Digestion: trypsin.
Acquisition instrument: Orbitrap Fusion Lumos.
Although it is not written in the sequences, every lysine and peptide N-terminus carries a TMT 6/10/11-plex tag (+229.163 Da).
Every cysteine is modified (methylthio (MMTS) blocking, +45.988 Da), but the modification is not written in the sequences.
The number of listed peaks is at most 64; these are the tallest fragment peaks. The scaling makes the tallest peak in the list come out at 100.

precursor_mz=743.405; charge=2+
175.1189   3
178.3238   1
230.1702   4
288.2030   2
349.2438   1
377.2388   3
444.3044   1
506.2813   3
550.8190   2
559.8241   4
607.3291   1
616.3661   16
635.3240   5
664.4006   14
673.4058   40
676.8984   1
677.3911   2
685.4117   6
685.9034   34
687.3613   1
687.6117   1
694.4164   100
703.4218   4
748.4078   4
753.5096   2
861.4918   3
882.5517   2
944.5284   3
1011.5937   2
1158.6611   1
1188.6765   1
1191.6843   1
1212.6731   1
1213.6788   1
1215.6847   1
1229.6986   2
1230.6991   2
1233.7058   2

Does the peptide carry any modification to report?
Affirmative: phosphorylation on T6.

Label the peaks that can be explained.
175.1189: y1 | 288.2030: y2 | 444.3044: y3 | 377.2388: b1 | 506.2813: b2 | 635.3240: b3 | 748.4078: b4 | 861.4918: b5 | 753.5096: y6-H3PO4 | 882.5517: y7-H3PO4 | 1011.5937: y8-H3PO4 | 944.5284: b6-H3PO4 | 550.8190: b7-H3PO4^2+ | 349.2438: a1 | 607.3291: a3 | 694.4164: prec-H3PO4^2+ | 230.1702: tag ion

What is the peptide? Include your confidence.
- FEEILT[+79.9663]RLR: firm, 99%

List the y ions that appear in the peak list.
y1, y2 and y3.

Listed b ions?
b1, b2, b3, b4 and b5.

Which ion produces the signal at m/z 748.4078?
m/z 748.4078, ion b4, the first 4 residues (FEEI), charge 1+.